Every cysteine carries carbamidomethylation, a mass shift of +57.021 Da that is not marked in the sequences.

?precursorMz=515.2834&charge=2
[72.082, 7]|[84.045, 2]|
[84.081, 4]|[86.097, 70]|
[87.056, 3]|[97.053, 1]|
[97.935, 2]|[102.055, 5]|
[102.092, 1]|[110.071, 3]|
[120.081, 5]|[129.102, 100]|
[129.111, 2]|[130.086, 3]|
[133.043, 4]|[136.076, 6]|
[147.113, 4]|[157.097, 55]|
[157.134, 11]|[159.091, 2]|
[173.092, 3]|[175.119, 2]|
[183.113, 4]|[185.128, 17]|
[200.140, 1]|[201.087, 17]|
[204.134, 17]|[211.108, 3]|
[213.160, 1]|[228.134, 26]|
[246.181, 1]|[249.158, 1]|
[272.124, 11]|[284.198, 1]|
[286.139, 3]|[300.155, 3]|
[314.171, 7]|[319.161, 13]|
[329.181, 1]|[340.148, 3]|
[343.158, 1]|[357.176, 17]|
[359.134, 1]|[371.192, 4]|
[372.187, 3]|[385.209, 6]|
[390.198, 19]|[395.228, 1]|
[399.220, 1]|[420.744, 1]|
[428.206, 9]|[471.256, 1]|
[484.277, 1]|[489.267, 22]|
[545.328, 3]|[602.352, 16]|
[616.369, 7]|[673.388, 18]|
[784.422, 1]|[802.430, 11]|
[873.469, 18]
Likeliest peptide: [Carbamyl]-IAEAIVADGK 90%
Modified residues: carbamylation on the N-terminus | Molecular formula: C44H76N12O16 | Calculated monoisotopic mass: 1028.5502 Da | Mass error: +2.0 ppm | Share of listed intensity explained: 87% | Backbone bonds with an ion: 9 of 9 | Protein: Fructose-bisphosphate aldolase (NEMVEDRAFT_v1g244812, A7SF13) | Location: 16-25 | Observed mass: 1028.552 Da | Order not shown by the fragments: none
Annotation:
mz,ion
72.082,imm. V
84.045,imm. E-H2O
84.081,imm. K-NH3
86.097,imm. L/I
102.055,imm. E
129.102,a1
130.086,y1-NH3
147.113,y1
157.097,b1
157.134,internal AI-CO
173.092,internal AE-CO
185.128,internal AI
200.140,a2
201.087,internal AE
204.134,y2
213.160,internal IV
228.134,b2
272.124,internal AEA
284.198,internal AIV
286.139,internal VAD
314.171,internal EAI
319.161,y3
329.181,a3
357.176,b3
372.187,y4-H2O
385.209,internal AEAI
390.198,y4
471.256,y5-H2O
489.267,y5
602.352,y6
673.388,y7
784.422,y8-H2O
802.430,y8
873.469,y9

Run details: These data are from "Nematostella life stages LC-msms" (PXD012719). The sample material stems from Nematostella vectensis. Protease: trypsin. Spectra were acquired by HCD fragmentation; the instrument was Q Exactive.